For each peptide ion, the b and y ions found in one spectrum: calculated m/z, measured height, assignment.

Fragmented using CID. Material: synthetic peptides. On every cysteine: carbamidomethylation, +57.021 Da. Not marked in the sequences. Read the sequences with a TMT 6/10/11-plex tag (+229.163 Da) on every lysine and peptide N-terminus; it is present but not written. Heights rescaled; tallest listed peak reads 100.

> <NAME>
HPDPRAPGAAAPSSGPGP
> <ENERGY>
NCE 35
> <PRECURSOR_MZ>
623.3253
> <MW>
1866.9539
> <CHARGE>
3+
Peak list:
mz=270.145, i=12, label=y3
mz=290.158, i=2, label=b3^2+
mz=327.166, i=3, label=y4
mz=367.229, i=2, label=b1
mz=414.198, i=3, label=y5
mz=452.254, i=2, label=b6^2+
mz=564.809, i=2, label=b9^2+
mz=579.309, i=49, label=b3
mz=596.807, i=1, label=y14^2+
mz=598.283, i=14, label=y7
mz=600.328, i=11, label=b10^2+
mz=635.846, i=60, label=b11^2+
mz=645.333, i=17, label=y15^2+
mz=669.320, i=3, label=y8
mz=684.373, i=2, label=b12^2+
mz=727.889, i=18, label=b13^2+
mz=740.357, i=1, label=y9
mz=751.373, i=2, label=y17^2+
mz=771.405, i=18, label=b14^2+
mz=799.915, i=100, label=b15^2+
mz=868.416, i=2, label=y11
mz=876.953, i=43, label=b17^2+
//

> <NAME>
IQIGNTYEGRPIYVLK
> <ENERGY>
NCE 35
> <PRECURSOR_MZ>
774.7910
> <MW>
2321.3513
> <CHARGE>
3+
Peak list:
mz=343.254, i=22, label=b1
mz=376.276, i=29, label=y1
mz=471.313, i=31, label=b2
mz=481.318, i=3, label=y6^2+
mz=489.360, i=27, label=y2
mz=559.368, i=2, label=y7^2+
mz=584.397, i=19, label=b3
mz=587.879, i=100, label=y8^2+
mz=588.428, i=60, label=y3
mz=641.418, i=8, label=b4
mz=729.899, i=6, label=b11^2+
mz=733.932, i=11, label=y10^2+
mz=751.492, i=26, label=y4
mz=755.461, i=19, label=b5
mz=841.477, i=9, label=y12^2+
mz=856.509, i=13, label=b6
mz=864.576, i=8, label=y5
mz=867.972, i=7, label=b13^2+
mz=869.988, i=33, label=y13^2+
mz=917.507, i=7, label=b14^2+
mz=926.530, i=22, label=y14^2+
mz=961.628, i=83, label=y6
mz=974.049, i=17, label=b15^2+
mz=990.559, i=44, label=y15^2+
mz=1019.572, i=12, label=b7
mz=1148.615, i=42, label=b8
mz=1174.751, i=3, label=y8
mz=1205.636, i=8, label=b9
mz=1361.737, i=1, label=b10
//

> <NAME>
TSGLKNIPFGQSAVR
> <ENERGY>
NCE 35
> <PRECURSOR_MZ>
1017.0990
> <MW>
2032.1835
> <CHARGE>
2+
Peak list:
mz=331.218, i=4, label=b1
mz=345.224, i=1, label=y3
mz=418.250, i=4, label=b2
mz=432.257, i=4, label=y4
mz=475.271, i=5, label=b3
mz=560.315, i=7, label=y5
mz=586.874, i=5, label=b7^2+
mz=588.355, i=8, label=b4
mz=617.337, i=8, label=y6
mz=635.400, i=2, label=b8^2+
mz=708.934, i=2, label=b9^2+
mz=723.425, i=7, label=y11^2+
mz=737.445, i=1, label=b10^2+
mz=764.405, i=5, label=y7
mz=779.967, i=4, label=y12^2+
mz=801.474, i=8, label=b11^2+
mz=808.478, i=10, label=y13^2+
mz=844.990, i=16, label=b12^2+
mz=851.994, i=14, label=y14^2+
mz=861.458, i=100, label=y8
mz=880.509, i=23, label=b13^2+
mz=930.043, i=34, label=b14^2+
mz=945.613, i=24, label=b5
mz=974.542, i=18, label=y9
mz=1059.656, i=52, label=b6
mz=1088.585, i=20, label=y10
mz=1172.740, i=76, label=b7
mz=1269.793, i=2, label=b8
mz=1416.861, i=7, label=b9
mz=1445.843, i=13, label=y11
mz=1473.883, i=3, label=b10
mz=1558.927, i=3, label=y12
mz=1601.942, i=4, label=b11
mz=1615.948, i=6, label=y13
mz=1688.974, i=2, label=b12
mz=1702.980, i=10, label=y14
mz=1760.011, i=5, label=b13
mz=1859.079, i=20, label=b14
//

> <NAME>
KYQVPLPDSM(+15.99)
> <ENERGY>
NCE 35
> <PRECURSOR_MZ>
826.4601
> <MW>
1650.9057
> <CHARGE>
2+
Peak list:
mz=465.165, i=43, label=y4
mz=537.839, i=7, label=b5^2+
mz=587.428, i=7, label=b1
mz=594.381, i=36, label=b6^2+
mz=675.302, i=33, label=y6
mz=700.421, i=100, label=b8^2+
mz=743.937, i=26, label=b9^2+
mz=750.491, i=5, label=b2
mz=774.370, i=5, label=y7
mz=878.550, i=17, label=b3
mz=977.618, i=88, label=b4
mz=1187.755, i=62, label=b6
//

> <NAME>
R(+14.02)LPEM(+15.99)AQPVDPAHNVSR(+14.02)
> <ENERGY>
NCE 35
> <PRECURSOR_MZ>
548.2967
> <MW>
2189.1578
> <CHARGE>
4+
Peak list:
mz=189.135, i=1, label=y1
mz=276.167, i=2, label=y2
mz=305.716, i=1, label=b3^2+
mz=313.672, i=27, label=y5^2+
mz=349.191, i=5, label=y6^2+
mz=370.237, i=3, label=b4^2+
mz=375.235, i=6, label=y3
mz=397.717, i=80, label=y7^2+
mz=443.755, i=2, label=b5^2+
mz=455.230, i=4, label=y8^2+
mz=479.273, i=3, label=b6^2+
mz=484.574, i=1, label=y13^3+
mz=489.278, i=21, label=y4
mz=513.371, i=2, label=b2
mz=527.588, i=2, label=y14^3+
mz=553.291, i=2, label=y10^2+
mz=559.939, i=1, label=y15^3+
mz=567.970, i=2, label=b13^3+
mz=591.829, i=1, label=b8^2+
mz=605.984, i=7, label=b14^3+
mz=626.337, i=14, label=y5
mz=641.363, i=7, label=b9^2+
mz=652.839, i=1, label=y12^2+
mz=668.017, i=28, label=b16^3+
mz=697.374, i=4, label=y6
mz=698.876, i=100, label=b10^2+
mz=726.357, i=1, label=y13^2+
mz=747.403, i=1, label=b11^2+
mz=782.921, i=14, label=b12^2+
mz=794.427, i=5, label=y7
mz=909.454, i=3, label=y8
mz=1085.598, i=2, label=b7
//